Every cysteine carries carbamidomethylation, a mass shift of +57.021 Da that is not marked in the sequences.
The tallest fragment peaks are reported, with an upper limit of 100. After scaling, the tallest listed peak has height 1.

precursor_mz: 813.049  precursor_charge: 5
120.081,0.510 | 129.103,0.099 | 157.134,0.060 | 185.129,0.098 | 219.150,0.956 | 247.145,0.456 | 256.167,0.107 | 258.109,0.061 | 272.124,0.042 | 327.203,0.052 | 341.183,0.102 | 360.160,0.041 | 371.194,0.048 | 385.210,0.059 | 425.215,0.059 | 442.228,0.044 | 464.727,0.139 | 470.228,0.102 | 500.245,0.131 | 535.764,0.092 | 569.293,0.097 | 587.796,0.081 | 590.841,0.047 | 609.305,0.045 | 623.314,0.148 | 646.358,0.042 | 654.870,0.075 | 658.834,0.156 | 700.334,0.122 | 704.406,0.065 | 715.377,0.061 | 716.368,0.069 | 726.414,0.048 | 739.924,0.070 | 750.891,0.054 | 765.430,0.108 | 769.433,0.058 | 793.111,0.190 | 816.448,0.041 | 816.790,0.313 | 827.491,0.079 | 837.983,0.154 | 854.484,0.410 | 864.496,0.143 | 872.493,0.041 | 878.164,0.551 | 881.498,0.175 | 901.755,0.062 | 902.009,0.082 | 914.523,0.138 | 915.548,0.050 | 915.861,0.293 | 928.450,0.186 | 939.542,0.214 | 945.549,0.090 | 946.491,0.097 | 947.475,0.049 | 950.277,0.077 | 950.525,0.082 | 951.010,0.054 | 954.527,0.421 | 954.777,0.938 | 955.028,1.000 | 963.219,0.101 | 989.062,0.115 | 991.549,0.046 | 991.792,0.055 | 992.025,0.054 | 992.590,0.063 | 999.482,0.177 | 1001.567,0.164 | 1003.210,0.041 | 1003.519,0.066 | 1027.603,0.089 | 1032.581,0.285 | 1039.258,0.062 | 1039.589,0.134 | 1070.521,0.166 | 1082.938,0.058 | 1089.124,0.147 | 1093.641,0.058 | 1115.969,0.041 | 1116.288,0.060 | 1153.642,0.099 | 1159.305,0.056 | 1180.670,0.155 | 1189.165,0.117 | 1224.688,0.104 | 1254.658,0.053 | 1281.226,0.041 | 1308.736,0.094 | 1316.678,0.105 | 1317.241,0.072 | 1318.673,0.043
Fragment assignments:
219.150,a2
878.164,y25+++
120.081,imm. F
247.145,b2
854.484,y24+++
816.790,y23+++
915.861,y26+++
1032.581,y19++
939.542,y27+++
793.111,y22+++
881.498,y16++
1001.567,y29+++
658.834,b12++
1180.670,y10
837.983,y15++
623.314,b11++
1089.124,y20++
864.496,y7
1039.589,y30+++ M+1
700.334,internal PDKEVM
1189.165,y22++
989.062,y18++
765.430,y6
256.167,internal AAL
1316.678,b12
1224.688,y23++
341.183,internal PDK
470.228,internal PDKE
963.219,y28+++
1153.642,y21++
185.129,internal AL
569.293,internal PDKEV
1308.736,y11
945.549,y17++
587.796,b10++
654.870,y11++
739.924,y13++
716.368,b6
704.406,y12++
992.590,y8
1039.258,y30+++
258.109,internal DAA
715.377,b13++
157.134,internal AL-CO
385.210,internal LAAE
425.215,y3
1082.938,y31+++
769.433,y21+++
1093.641,y9
750.891,b14++
327.203,internal VNL
726.414,y20+++
371.194,internal LDAA
590.841,y10++
272.124,internal AAE
646.358,y11-NH3++
872.493,y16-H2O++
1281.226,y24++
1115.969,y32+++
360.160,internal FPD
Rank 1: VFPDKEVMLDAALALAAEISSKSPVAVQSTKVNLLYSR
Certainty: very high, 99%
Elemental formula: C182H302N46O56S; Calculated mass: 4060.1919 Da; Explained intensity: 64%; Source protein: Delta(3,5)-Delta(2,4)-dienoyl-CoA isomerase, mitochondrial (ECH1, Q13011); Measured neutral mass: 4060.209 Da; Stretches of unproven order: V1-F2, P3-E6, P24-V25, N33-L35, Y36-R38

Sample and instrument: Material from Homo sapiens was analysed. Cleavage enzyme: trypsin. Spectra were acquired by HCD fragmentation.